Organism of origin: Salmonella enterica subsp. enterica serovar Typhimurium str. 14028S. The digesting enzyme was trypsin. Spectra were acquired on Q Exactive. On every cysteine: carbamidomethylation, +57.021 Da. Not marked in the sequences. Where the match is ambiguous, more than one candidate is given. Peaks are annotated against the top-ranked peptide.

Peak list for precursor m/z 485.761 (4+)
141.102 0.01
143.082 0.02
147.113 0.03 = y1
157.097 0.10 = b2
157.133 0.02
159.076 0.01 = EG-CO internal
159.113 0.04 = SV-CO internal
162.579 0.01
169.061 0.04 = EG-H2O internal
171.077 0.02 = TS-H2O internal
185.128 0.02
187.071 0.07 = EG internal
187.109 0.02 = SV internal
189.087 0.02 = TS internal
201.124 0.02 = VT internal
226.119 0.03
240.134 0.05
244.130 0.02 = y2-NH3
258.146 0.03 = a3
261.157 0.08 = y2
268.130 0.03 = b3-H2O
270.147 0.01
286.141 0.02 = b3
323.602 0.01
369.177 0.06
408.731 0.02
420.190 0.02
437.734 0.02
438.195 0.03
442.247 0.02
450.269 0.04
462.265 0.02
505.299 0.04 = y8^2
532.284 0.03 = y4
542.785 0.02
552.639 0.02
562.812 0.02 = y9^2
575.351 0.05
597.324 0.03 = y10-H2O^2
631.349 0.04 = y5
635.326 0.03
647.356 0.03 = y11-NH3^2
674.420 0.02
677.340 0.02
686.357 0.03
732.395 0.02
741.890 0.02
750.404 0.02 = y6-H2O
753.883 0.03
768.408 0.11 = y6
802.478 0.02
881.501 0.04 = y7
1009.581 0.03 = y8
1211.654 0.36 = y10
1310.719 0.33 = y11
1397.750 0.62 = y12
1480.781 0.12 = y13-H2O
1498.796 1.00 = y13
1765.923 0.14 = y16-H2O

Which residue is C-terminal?
K, that is, lysine.

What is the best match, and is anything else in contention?
1. GVEGVTSVSDKLHVRDNK - 0.99